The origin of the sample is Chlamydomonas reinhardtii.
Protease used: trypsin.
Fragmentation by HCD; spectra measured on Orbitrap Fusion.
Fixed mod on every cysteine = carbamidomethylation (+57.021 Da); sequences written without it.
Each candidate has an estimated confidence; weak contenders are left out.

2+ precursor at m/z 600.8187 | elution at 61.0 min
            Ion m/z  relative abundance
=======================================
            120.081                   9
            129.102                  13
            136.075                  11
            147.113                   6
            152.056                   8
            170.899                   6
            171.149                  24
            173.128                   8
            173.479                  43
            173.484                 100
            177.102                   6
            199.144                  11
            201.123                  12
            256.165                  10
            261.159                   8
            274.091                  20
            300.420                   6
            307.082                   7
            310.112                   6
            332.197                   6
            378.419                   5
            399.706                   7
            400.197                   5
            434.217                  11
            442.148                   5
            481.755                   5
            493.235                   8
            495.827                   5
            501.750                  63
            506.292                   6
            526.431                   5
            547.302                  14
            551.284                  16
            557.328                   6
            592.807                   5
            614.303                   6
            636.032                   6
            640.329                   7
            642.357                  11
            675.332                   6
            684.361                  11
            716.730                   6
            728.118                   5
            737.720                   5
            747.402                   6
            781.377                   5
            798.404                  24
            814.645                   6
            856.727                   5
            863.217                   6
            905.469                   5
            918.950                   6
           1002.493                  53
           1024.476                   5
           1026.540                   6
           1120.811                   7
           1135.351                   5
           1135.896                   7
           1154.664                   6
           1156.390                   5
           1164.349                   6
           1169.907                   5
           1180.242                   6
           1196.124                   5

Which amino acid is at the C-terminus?
R = arginine.

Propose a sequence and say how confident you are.
VVGFNHIQMR (prob. 99%)

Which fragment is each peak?
y8(2+) = 501.750, y8 = 1002.493, a2 = 171.149, y6 = 798.404, y9(2+) = 551.284, y4 = 547.302, b2 = 199.144, y5 = 684.361, y3 = 434.217, b3 = 256.165, immonium F = 120.081, y8-NH3(2+) = 493.235, y6(2+) = 399.706, y6-NH3 = 781.377

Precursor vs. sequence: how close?
Referenced to the computed m/z of 600.8189, the error is -0.4 ppm.

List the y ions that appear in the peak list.
y3, y4, y5, y6, y8 and y9.

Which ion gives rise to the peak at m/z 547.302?
The peak at m/z 547.302 is the ion y4, which here means the last 4 residues (IQMR), charge 1+.